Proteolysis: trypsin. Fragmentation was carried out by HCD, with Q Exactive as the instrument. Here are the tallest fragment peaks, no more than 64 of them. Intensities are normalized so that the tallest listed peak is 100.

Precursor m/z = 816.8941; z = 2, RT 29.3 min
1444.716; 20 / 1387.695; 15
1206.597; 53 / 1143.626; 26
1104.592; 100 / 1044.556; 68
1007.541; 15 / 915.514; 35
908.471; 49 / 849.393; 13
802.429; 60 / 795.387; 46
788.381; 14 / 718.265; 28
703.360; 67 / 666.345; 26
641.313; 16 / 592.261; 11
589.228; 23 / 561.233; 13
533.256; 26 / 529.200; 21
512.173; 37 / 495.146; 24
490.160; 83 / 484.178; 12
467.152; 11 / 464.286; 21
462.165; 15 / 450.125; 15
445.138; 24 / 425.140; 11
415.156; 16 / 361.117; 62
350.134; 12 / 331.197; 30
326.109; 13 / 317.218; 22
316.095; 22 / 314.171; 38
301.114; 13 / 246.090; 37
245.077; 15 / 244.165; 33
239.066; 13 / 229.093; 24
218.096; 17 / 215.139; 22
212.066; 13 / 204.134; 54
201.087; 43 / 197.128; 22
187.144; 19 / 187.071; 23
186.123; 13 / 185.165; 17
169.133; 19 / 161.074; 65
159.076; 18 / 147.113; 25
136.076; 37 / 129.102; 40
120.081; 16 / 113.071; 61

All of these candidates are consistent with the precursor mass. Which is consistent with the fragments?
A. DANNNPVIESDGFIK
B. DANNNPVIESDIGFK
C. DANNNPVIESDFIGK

DANNNPVIESDFIGK (C).

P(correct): 99%
Marked peaks: F immonium at 120.081; y1-H2O at 129.102; y1 at 147.113; a2 at 159.076; y2-H2O at 186.123; b2 at 187.071; y2 at 204.134; b3 at 301.114; y3 at 317.218; internal SDF at 350.134; b4 at 415.156; y4 at 464.286; b5-NH3 at 512.173; b5 at 529.200; internal PVIESD at 641.313; y6 at 666.345; y7 at 795.387; y8 at 908.471; y9 at 1007.541; y10 at 1104.592